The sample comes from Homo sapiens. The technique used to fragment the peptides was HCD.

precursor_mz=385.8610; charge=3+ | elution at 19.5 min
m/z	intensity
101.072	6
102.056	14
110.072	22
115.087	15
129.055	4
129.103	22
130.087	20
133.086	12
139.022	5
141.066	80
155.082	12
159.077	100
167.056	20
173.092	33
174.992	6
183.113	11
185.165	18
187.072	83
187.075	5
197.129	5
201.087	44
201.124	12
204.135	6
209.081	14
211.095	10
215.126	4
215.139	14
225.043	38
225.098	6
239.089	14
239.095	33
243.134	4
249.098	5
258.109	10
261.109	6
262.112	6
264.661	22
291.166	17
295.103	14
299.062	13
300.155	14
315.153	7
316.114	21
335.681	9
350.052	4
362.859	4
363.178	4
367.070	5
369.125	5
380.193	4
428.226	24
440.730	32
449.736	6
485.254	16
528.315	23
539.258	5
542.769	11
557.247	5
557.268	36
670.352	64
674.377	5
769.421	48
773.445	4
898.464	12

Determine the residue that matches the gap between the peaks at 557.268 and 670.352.
Measured gap 113.084 versus residue mass 113.084: a match to leucine or isoleucine (L/I).

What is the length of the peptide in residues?
Its length is 11 residues.

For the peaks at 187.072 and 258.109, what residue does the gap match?
The interval measures 71.037 and matches alanine (A), residue mass 71.037.

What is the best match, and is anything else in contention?
ADAEVLEHSGK (almost certain)

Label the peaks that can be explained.
204.135 → y2+
291.166 → y3+
428.226 → y4+
557.268 → y5+
670.352 → y6+
335.681 → y6++
769.421 → y7+
898.464 → y8+
449.736 → y8++
485.254 → y9++
542.769 → y10++
187.072 → b2+
258.109 → b3+
129.103 → y1-H2O+
130.087 → y1-NH3+
539.258 → y5-H2O+
440.730 → y8-H2O++
159.077 → a2+
173.092 → int. AE-CO
201.087 → int. AE
215.139 → int. LE-CO
225.098 → int. HS
243.134 → int. LE
300.155 → int. AEV
316.114 → int. DAE
380.193 → int. LEH
102.056 → immonium E
110.072 → immonium H